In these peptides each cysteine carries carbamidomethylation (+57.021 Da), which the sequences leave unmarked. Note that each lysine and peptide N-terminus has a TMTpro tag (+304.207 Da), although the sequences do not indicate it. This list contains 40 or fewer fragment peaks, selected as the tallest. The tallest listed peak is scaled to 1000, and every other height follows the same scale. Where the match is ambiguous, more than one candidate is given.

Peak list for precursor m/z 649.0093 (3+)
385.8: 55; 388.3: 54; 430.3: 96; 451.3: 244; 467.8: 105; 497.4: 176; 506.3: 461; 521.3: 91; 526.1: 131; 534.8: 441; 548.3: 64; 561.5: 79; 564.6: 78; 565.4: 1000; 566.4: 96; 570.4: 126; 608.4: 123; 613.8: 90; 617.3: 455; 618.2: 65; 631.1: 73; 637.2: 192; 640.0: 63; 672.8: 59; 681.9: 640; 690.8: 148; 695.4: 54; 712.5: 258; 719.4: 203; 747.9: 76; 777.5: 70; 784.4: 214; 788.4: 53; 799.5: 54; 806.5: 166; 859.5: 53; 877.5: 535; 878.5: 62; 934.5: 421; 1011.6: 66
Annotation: b(6)-H2O++ 430.3, y(1) 451.3, b(7)++ 467.8, y(6)-H2O++ 497.4, y(6)++ 506.3, b(2) 521.3, y(7)++ 534.8, y(2)-NH3 548.3, y(8)-H2O++ 561.5, y(2) 565.4, y(2) iso1 566.4, y(8)++ 570.4, b(10)-H2O++ 608.4, y(9)++ 613.8, b(10)++ 617.3, b(11)-H2O++ 681.9, b(11)++ 690.8, y(3)-NH3 695.4, y(3) 712.5, b(4) 719.4, b(12)++ 747.9, b(5)-H2O 788.4, y(4) 799.5, b(5) 806.5, b(6)-H2O 859.5, b(6) 877.5, b(6) iso1 878.5, b(7) 934.5, y(6) 1011.6
Peptide: DTPTSAGPN(+0.98)SFNK (0.95)
Modifications: deamidation on N9
Chemical formula: C72[13C]14H135N17[15N]4O29
Share of listed intensity explained: 86%
Bond coverage: 9 of 12
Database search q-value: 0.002
Source protein: PEST proteolytic signal-containing nuclear protein (PCNP, Q8WW12)
Protein positions: 138-150
Measured neutral mass: 1944.006 Da
Stretches of unproven order: D1-T2, P3-T4, P8-N9

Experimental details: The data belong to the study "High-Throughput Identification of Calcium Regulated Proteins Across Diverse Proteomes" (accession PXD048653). Taxonomy: Homo sapiens. Experimental condition: strain: HEK293T; material: cell lysate, soluble fraction after heating; treatment: thermal gradient 42-62 °C (PISA); fraction: 2. Cleavage enzyme: trypsin. Spectra from Orbitrap Eclipse, fragmentation method CID. Low-resolution MS/MS; allow 0.5 m/z on fragment masses.